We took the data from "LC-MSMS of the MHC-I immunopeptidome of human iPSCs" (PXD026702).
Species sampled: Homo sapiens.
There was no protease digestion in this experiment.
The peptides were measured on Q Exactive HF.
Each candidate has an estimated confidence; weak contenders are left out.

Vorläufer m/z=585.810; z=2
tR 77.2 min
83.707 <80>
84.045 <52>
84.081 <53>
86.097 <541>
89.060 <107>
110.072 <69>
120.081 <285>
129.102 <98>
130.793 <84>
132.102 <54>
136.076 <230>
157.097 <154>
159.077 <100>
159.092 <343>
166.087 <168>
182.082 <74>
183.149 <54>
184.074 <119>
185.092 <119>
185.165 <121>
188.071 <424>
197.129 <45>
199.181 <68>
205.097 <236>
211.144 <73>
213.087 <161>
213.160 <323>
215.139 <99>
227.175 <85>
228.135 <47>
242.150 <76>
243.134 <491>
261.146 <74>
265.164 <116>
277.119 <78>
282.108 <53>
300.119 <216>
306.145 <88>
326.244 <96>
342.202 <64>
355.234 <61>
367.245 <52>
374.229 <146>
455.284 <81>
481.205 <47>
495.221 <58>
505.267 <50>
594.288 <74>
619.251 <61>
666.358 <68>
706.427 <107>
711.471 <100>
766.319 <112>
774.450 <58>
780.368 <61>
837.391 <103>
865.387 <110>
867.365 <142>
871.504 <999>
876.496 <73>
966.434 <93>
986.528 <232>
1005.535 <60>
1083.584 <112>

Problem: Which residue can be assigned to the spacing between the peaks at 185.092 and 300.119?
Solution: For a gap of 115.027, the match is aspartate (D), with residue mass 115.027.

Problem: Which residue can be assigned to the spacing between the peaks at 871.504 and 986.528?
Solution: The step is 115.024; aspartate (D) has residue mass 115.027 and matches it.

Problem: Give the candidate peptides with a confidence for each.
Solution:
1) SPDPLRPLEF	confident

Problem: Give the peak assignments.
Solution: [(871.504, "y7+"), (86.097, "Imm-L/I"), (120.081, "Imm-F"), (986.528, "y8+"), (300.119, "b3+"), (166.087, "y1+"), (157.097, "a2+"), (185.092, "b2+"), (1083.584, "y9+"), (706.427, "int. PLRPLE"), (277.119, "y2-H2O+"), (876.496, "b8+"), (666.358, "b6+"), (1005.535, "b9+"), (774.450, "y6+"), (282.108, "b3-H2O+"), (367.245, "int. PLR"), (84.045, "Imm-E-H2O"), (505.267, "y4+")]

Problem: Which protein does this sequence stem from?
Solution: FLYWCH-type zinc finger-containing protein 1 (FLYWCH1, Q4VC44), residues 591 to 600.